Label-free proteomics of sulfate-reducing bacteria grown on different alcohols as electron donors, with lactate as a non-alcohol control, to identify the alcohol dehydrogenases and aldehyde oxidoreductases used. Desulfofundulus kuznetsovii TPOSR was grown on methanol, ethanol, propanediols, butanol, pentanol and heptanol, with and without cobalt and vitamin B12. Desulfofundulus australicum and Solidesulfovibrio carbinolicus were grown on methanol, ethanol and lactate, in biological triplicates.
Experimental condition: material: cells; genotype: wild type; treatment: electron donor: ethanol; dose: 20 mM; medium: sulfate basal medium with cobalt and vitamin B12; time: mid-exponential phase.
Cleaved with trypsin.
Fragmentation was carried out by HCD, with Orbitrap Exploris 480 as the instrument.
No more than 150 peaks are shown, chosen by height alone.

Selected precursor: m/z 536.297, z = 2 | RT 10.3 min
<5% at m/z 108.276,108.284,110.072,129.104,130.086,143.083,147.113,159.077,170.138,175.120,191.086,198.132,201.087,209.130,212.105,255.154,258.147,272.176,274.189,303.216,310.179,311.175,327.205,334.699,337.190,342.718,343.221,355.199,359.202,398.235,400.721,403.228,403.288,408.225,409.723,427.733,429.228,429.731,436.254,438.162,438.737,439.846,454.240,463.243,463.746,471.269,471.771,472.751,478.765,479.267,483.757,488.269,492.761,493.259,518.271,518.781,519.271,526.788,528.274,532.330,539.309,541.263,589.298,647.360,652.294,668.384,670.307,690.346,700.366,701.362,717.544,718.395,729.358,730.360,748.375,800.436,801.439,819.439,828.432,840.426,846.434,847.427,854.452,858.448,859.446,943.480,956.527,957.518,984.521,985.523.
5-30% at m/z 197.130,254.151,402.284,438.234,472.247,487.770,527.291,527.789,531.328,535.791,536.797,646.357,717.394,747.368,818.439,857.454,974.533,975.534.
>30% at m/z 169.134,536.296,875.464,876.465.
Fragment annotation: 147.113 y1 +K, 303.216 y2 +R, 402.284 y3 +V, 531.328 y4 +E, 646.357 y5 +D, 717.394 y6 +A, 359.202 y6 2+, 818.439 y7 +T, 409.723 y7 2+, 875.464 y8 +G, 438.234 y8 2+, 974.533 y9 +V, 487.770 y9 2+, 197.130 b2 +PV, 254.151 b3 +G, 355.199 b4 +T, 541.263 b6 +AD, 670.307 b7 +E, 463.243 b9 2+ +VR, 129.104 y1-H2O, 130.086 y1-NH3, 700.366 y6-NH3, 800.436 y7-H2O, 400.721 y7-H2O 2+, 857.454 y8-H2O, 429.228 y8-H2O 2+, 956.527 y9-H2O, 478.765 y9-H2O 2+, 337.190 b4-H2O, 408.225 b5-H2O, 652.294 b7-H2O, 454.240 b9-H2O 2+, 169.134 a2, 327.205 a4, 527.291 prec-H2O 2+, 536.296 prec 2+, 159.077 internal-GT, 258.147 internal-VGT, 170.138 a2 isotope, 198.132 b2 isotope, 255.154 b3 isotope, 403.288 y3 isotope, 429.731 y8-H2O 2+ isotope, 438.737 y8 2+ isotope, 463.746 b9 2+ isotope, 479.267 y9-H2O 2+ isotope, 488.269 y9 2+ isotope, 527.789 prec-H2O 2+ isotope, 532.330 y4 isotope, 536.797 prec 2+ isotope, 647.360 y5 isotope, 718.395 y6 isotope, 819.439 y7 isotope, 876.465 y8 isotope, 975.534 y9 isotope
Candidate: PVGTADEVRK
How sure: very high
Molecular formula: C45H78N14O16 | Calculated monoisotopic mass: 1070.5720 Da | Intensity explained: 84% | Backbone bonds with an ion: 9 of 9 | From protein: UDP-glucose 6-dehydrogenase (C3Y92_12650, A0A4P6I2H5) | Residues: 123-132 | Observed mass: 1070.579 Da | Specificity: one end was not made by the enzyme | Order not fixed by the main ion series: none